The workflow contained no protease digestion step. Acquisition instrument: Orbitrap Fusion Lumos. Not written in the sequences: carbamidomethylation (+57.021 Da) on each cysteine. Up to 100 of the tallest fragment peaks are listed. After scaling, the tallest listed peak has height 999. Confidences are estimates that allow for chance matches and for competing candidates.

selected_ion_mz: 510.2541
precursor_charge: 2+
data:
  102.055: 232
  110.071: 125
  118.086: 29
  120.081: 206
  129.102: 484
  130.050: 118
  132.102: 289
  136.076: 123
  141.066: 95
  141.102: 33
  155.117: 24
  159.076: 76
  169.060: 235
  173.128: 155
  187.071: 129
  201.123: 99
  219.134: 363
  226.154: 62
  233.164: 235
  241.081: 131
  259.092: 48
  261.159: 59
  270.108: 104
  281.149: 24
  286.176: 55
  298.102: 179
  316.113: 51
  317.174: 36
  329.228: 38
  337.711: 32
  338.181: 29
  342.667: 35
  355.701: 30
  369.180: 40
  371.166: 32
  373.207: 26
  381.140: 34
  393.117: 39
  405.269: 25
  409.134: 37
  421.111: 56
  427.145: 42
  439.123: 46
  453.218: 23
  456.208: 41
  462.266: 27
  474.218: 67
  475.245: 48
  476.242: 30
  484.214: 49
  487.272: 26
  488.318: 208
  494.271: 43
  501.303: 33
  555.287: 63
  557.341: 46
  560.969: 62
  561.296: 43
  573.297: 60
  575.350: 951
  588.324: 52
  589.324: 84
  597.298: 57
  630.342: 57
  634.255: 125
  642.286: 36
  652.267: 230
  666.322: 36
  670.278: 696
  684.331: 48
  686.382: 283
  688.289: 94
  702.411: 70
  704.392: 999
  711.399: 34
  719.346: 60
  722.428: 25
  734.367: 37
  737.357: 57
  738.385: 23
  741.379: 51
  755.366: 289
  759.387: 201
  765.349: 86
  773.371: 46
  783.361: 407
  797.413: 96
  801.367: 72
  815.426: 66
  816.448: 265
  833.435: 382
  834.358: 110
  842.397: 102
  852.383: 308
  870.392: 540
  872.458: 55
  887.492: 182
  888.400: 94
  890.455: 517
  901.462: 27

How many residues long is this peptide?
9 residues long.

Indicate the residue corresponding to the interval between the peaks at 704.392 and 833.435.
Taking the difference yields 129.043, in agreement with glutamate (E), residue mass 129.043.

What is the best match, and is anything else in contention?
  EGEESRISL	99%

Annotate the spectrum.
y1: 132.102
y2: 219.134
y4: 488.318
y5: 575.350
y6: 704.392
y7: 833.435
y8: 890.455
b2: 187.071
b3: 316.113
b6: 688.289
b7: 801.367
b8: 888.400
y2-H2O: 201.123
y5-H2O: 557.341
y6-H2O: 686.382
y7-H2O: 815.426
b2-H2O: 169.060
b3-H2O: 298.102
b4-H2O: 427.145
b6-H2O: 670.278
b7-H2O: 783.361
b8-H2O: 870.392
a1: 102.055
a2: 159.076
internal EE-H2O: 241.081
internal EE: 259.092

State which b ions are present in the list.
b2, b3, b6, b7 and b8.

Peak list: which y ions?
y1, y2, y4, y5, y6, y7 and y8.